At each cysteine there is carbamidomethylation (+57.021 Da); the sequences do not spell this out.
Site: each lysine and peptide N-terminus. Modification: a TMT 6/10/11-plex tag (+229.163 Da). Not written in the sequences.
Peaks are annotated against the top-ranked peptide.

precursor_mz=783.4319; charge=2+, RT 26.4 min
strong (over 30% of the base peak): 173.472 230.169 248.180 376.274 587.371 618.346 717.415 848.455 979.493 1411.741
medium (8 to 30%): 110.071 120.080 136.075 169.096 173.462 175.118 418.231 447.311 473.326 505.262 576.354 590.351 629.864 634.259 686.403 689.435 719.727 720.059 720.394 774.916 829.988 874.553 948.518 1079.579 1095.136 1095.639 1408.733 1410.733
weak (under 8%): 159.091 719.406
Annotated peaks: 376.274 is y1 +K; 587.371 is y3 +PN; 948.518 is y6 +VMM; 418.231 is b2 +GM; 505.262 is b3 +S; 618.346 is b4 +L; 717.415 is b5 +V; 848.455 is b6 +M; 979.493 is b7 +M; 590.351 is a4; 774.916 is precursor-17(2+); 230.169 is whole tag
Likeliest peptide: GMSLVMMPNK
Assignment confidence: 99%
Competing matches: n/a
Modified residues: only the fixed ones
Error: -3.4 ppm
Bonds covered: 7 of 9
Source protein: Elongation factor 1-alpha (CTHT_0042620, G0SAK6)
Location: 546-555
Neutral mass: 1564.849 Da
Order not fixed by the main ion series: G1-M2, P8-N9

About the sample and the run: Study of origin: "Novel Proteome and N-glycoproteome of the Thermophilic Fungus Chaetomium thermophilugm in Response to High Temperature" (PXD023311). Taxonomy: Thermochaetoides thermophila. Sample conditions: strain: CGMCC 3.17990; material: mycelium; medium: CCM medium; time: 3 days growth; temperature: 30, 50 and 55 °C mixed in one TMT set; fraction: 11. The proteins had been digested by trypsin. Spectra were recorded on Q Exactive Plus using HCD fragmentation.